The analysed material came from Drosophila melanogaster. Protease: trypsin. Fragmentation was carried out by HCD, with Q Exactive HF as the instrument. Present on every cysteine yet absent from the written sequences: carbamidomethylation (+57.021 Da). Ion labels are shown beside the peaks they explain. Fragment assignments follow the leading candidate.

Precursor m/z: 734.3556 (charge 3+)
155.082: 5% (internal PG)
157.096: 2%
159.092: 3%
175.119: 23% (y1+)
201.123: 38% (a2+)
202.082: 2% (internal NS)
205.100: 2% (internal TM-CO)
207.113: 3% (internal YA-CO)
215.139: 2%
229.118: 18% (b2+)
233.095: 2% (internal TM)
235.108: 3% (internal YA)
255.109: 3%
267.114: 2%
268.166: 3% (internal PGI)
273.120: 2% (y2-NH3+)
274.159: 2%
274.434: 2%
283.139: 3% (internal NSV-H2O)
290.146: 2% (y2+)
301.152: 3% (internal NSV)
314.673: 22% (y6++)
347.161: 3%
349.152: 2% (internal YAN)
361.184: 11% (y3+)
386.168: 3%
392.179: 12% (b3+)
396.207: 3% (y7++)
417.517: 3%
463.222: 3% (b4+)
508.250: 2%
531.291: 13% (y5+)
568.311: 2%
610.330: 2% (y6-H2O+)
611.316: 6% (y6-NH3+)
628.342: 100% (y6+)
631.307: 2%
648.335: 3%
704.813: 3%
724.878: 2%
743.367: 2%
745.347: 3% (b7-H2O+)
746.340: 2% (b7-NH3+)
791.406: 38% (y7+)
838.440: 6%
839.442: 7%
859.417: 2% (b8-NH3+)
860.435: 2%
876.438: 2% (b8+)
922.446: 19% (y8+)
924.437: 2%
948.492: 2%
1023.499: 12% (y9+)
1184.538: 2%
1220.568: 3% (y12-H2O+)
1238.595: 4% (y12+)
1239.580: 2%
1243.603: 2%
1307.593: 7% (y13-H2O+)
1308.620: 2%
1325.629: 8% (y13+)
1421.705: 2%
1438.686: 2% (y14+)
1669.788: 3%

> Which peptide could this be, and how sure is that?
DLYANSVLSGGTTMYPGIADR
Confidence: secure
Competing matches: none

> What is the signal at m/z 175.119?
That peak, m/z 175.119, is y1+: the last residue (R), charge 1+.

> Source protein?
Actin, indirect flight muscle (Act88F, P83967), residues 293 to 313.

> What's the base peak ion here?
m/z 628.342, ion y6+, the last 6 residues (PGIADR), charge 1+.